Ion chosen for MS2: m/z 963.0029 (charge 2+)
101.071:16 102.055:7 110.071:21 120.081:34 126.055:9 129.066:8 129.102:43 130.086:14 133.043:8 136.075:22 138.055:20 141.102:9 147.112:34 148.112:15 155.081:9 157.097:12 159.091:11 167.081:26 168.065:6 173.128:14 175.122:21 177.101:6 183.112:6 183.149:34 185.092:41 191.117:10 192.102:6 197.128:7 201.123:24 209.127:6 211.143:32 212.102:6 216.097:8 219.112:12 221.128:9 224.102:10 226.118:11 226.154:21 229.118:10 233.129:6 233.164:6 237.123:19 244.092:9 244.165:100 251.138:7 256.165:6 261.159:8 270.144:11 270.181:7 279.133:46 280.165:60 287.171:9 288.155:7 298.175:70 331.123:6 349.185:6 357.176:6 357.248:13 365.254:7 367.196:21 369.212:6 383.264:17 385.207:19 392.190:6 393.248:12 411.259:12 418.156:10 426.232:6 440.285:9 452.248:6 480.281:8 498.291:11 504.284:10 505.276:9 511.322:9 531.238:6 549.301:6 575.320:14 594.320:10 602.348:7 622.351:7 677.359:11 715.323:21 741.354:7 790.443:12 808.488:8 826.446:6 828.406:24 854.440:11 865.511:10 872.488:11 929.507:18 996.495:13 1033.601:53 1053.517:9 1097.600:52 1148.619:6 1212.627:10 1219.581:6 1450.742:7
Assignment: LPSLSSQDPAGPSLAM[Oxidation]LPK
Est. probability: 0.99
PTMs: oxidation on M16
Molecular formula: C84H141N21O28S
Precursor mass error: -3.3 ppm
Measured neutral mass: 1923.991 Da
Residues the ladder does not order: L1-P2, S6-Q7, P9-A10, P12-L14
What each peak is: y1+ = 147.112 | y2+ = 244.165 | y3+ = 357.248 | y4+ = 504.284 | y5+ = 575.320 | y8+ = 872.488 | y9+ = 929.507 | y11+ = 1097.600 | y11++ = 549.301 | y12+ = 1212.627 | b2+ = 211.143 | b3+ = 298.175 | b4+ = 411.259 | b5+ = 498.291 | b8+ = 828.406 | b10+ = 996.495 | b11+ = 1053.517 | y1-H2O+ = 129.102 | y1-NH3+ = 130.086 | y2-H2O+ = 226.154 | y4-CH4SO+ = 440.285 | y5-CH4SO+ = 511.322 | y8-CH4SO+ = 808.488 | y9-CH4SO+ = 865.511 | y11-CH4SO+ = 1033.601 | y15-CH4SO+ = 1450.742 | b3-H2O+ = 280.165 | b4-H2O+ = 393.248 | b5-H2O+ = 480.281 | b13-H2O+ = 1219.581 | a2+ = 183.149 | a3+ = 270.181 | a4+ = 383.264 | PAG internal = 226.118 | SLS-H2O internal = 270.144 | SLS internal = 288.155 | SQD internal = 331.123 | PSLA internal = 369.212 | PSLS internal = 385.207 | SSQD internal = 418.156 | Q immonium = 101.071

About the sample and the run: Species: Rattus norvegicus. Protein digestion was performed with trypsin.